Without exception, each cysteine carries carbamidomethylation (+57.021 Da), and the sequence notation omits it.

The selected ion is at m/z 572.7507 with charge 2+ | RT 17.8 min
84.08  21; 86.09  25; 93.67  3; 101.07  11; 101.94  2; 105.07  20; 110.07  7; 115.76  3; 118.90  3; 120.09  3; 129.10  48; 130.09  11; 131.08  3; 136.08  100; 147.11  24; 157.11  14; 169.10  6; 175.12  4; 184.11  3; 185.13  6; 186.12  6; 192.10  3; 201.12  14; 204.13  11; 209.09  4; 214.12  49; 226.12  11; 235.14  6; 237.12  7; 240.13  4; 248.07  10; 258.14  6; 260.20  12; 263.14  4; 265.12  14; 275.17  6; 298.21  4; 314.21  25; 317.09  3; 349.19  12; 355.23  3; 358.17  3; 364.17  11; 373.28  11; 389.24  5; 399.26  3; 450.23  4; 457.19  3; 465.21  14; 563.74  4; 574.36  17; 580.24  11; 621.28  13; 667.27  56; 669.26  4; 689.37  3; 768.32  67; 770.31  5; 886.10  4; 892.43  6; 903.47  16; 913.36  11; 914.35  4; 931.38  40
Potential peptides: {"GGVYTSDTCGK": "high"}
PTMs: only the fixed ones; Monoisotopic mass: 1143.4866 Da; Precursor mass error: +0.2 ppm; Cleavages seen: 8 of 10
Fragment assignments: 147.11 -> y1 +K, 204.13 -> y2 +G, 364.17 -> y3 +C, 465.21 -> y4 +T, 580.24 -> y5 +D, 667.27 -> y6 +S, 768.32 -> y7 +T, 931.38 -> y8 +Y, 214.12 -> b3 +GGV, 129.10 -> y1-H2O, 130.09 -> y1-NH3, 913.36 -> y8-H2O, 914.35 -> y8-NH3, 457.19 -> y8-H2O(2+), 186.12 -> a3, 563.74 -> precursor-H2O(2+), 235.14 -> int. VY-CO, 237.12 -> int. YT-CO, 263.14 -> int. VY, 265.12 -> int. YT, 136.08 -> immonium Y

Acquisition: The sample comes from Musa AAB Group. Experimental condition: material: fruit pulp; extract: phenol extraction, ammonium acetate precipitation, tryptic digest. Digest: trypsin. The mass spectrometer was Q Exactive.